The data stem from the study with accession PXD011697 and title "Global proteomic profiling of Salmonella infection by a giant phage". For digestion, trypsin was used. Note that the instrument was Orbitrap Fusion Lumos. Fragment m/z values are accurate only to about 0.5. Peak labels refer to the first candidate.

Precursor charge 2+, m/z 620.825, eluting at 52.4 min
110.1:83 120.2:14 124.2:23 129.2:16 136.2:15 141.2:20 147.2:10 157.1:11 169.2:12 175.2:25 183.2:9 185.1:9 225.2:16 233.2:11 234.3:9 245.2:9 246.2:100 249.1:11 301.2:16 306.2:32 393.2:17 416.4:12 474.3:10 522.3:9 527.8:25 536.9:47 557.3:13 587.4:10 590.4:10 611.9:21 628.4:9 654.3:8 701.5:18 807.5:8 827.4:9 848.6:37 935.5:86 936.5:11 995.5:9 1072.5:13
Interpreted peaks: 110.1 H immonium | 120.2 F immonium | 141.2 a2 | 157.1 y1-H2O | 169.2 b2 | 175.2 y1 | 246.2 y2 | 306.2 b3 | 393.2 b4 | 474.3 y4 | 522.3 b5-H2O | 536.9 y9++ | 587.4 y5 | 611.9 prec-H2O++ | 654.3 b6 | 701.5 y6 | 848.6 y7 | 935.5 y8 | 936.5 y8 13C | 995.5 b9 | 1072.5 y9
Candidates:
* (+26)-AAHSFNLLDAR, probability 85%
Matched intensity: 71%; Bond coverage: 8 of 10; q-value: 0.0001; Neutral mass: 1239.635 Da